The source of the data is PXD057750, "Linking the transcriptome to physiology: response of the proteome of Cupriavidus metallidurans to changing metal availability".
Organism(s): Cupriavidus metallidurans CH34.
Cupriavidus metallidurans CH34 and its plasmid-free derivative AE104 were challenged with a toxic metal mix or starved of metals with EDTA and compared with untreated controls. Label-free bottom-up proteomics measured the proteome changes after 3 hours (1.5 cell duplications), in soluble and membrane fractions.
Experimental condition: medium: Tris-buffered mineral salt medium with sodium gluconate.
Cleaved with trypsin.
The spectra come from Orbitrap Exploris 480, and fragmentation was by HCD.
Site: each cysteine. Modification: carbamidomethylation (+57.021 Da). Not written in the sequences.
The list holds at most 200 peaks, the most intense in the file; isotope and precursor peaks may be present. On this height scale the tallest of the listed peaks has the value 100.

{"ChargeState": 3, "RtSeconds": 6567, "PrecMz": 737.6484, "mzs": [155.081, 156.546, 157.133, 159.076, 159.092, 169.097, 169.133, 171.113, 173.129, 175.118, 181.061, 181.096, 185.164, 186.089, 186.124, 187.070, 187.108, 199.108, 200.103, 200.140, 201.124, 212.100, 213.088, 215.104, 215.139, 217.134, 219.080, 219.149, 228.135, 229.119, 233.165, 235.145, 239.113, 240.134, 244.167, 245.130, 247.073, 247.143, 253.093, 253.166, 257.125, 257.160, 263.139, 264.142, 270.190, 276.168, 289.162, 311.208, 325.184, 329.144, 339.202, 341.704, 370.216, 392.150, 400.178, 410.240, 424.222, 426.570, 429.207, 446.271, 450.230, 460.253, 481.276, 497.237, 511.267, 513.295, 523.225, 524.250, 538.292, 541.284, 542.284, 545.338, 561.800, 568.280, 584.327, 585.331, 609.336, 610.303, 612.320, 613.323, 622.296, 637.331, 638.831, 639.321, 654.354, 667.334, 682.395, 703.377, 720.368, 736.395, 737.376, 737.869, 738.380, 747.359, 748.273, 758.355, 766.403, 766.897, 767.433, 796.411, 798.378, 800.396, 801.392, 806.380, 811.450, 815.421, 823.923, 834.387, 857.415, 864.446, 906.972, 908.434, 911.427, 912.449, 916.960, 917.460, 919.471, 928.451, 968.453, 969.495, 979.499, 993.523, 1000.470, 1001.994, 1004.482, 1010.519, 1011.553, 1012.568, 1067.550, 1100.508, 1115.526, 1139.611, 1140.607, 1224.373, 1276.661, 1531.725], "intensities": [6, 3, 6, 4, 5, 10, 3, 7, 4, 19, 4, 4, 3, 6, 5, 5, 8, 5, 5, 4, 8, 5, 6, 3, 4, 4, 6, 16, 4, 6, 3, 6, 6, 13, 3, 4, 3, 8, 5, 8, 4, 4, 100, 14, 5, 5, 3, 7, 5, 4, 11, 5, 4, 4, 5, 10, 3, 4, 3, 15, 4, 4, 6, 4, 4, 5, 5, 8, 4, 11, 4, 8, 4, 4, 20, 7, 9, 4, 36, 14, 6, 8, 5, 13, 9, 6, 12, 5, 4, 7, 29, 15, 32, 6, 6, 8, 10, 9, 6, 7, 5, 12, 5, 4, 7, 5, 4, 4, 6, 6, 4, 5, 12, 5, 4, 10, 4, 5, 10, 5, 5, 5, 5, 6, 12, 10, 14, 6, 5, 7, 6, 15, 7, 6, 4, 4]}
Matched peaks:
y2 263.139
b4 541.284
b5 612.320
b7 796.411
b8 911.427
b9 968.453
b10 1115.526
y2-H2O 245.130
a5 584.327
y2 M+1 264.142
b4 M+1 542.284
a5 M+1 585.331
b5 M+1 613.323
First choice: RQQQAPSN[Deamidated]GFEDMDDDIPF
Confidence: 90%
Other contenders: none in contention
Mods: deamidation on N8
Chemical formula: C93H135N25O36S
Calculated monoisotopic mass: 2209.9222 Da
Error: +0.5 ppm
Bond coverage: 7 of 18
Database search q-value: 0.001
Source protein: Single-stranded DNA-binding protein (ssb1, Q1LRM5)
Location: 163-181
Taxon: Cupriavidus metallidurans
Order taken from the database: R1-Q4, P6-S7, E11-I17, P18-F19